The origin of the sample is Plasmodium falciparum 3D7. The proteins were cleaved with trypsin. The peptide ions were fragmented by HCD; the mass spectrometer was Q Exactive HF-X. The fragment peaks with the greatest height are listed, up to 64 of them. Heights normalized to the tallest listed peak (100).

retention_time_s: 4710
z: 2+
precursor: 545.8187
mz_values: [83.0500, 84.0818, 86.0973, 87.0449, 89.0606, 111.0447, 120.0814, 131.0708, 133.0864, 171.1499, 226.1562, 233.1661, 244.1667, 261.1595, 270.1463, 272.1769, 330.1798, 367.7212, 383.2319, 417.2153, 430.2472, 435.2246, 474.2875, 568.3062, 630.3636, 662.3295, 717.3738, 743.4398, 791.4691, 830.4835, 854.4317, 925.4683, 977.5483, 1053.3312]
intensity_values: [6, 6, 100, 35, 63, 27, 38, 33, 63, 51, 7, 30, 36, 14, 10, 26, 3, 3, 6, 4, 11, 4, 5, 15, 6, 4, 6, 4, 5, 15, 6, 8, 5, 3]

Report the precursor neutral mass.
That works out to 1089.623 Da: (m/z − 1.00728) × 2.

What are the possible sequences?
IFSLSIWPK
Certainty: 99%

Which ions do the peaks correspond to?
  86.0973 immonium L/I
  120.0814 immonium F
  244.1667 y2
  233.1661 a2
  830.4835 y7
  261.1595 b2
  430.2472 y3
  226.1562 y2-H2O
  630.3636 y5
  84.0818 immonium K-NH3
  977.5483 y8
  435.2246 int FSLS
  330.1798 b3-H2O

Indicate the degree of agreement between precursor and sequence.
The calculated m/z is 545.8184, so the error is +0.5 ppm.

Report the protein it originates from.
Eukaryotic translation initiation factor 3 subunit C (PF3D7_1206200, Q8I5Y3), residues 809 to 817.